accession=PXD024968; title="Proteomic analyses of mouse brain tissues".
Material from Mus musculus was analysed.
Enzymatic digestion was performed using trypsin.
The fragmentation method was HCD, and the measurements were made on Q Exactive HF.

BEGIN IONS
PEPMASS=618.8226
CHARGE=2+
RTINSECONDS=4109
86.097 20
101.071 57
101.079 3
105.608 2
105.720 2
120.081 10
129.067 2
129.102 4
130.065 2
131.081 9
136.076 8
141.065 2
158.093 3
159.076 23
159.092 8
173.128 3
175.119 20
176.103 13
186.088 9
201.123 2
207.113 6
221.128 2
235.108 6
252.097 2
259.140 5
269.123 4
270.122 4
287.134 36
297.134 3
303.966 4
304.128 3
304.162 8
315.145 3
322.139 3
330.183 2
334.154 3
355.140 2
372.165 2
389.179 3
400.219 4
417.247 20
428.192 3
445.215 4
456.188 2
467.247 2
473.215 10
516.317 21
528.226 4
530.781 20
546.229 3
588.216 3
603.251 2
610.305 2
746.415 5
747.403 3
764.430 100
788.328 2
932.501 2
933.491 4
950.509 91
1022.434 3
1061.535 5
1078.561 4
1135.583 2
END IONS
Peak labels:
| m/z | ion |
|---|---|
| 175.12 | y1 +R |
| 304.16 | y2 +E |
| 417.25 | y3 +L |
| 516.32 | y4 +V |
| 764.43 | y6 +FT |
| 950.51 | y7 +W |
| 1078.56 | y8 +Q |
| 1135.58 | y9 +G |
| 159.08 | b2 +TG |
| 287.13 | b3 +Q |
| 473.22 | b4 +W |
| 933.49 | b8 |
| 158.09 | y1-NH3 |
| 400.22 | y3-NH3 |
| 746.42 | y6-H2O |
| 747.40 | y6-NH3 |
| 932.50 | y7-H2O |
| 467.25 | y7-NH3²⁺ |
| 1061.54 | y8-NH3 |
| 530.78 | y8-H2O²⁺ |
| 141.07 | b2-H2O |
| 269.12 | b3-H2O |
| 456.19 | b4-NH3 |
| 603.25 | b5-NH3 |
| 131.08 | a2 |
| 259.14 | a3 |
| 610.31 | p-NH3²⁺ |
| 173.13 | int(TV-CO) |
| 186.09 | int(GQ) |
| 201.12 | int(TV) |
| 315.15 | int(QW) |
| 334.15 | int(WF) |
| 372.17 | int(GQW) |
| 86.10 | imm L/I |
| 101.07 | imm Q |
| 120.08 | imm F |
| 159.09 | imm W |
Candidates:
#1 TGQWFTVLER	confident
Calculated mass: 1235.6299 Da
Mass error: +0.6 ppm
Matched intensity: 84%
Backbone bonds with an ion: 8 of 9
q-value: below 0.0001
Source protein: Myosin-binding protein H (Mybph, P70402)
Residues: 316-325
Observed mass: 1235.631 Da
Residues whose order the peaks leave open: F5-T6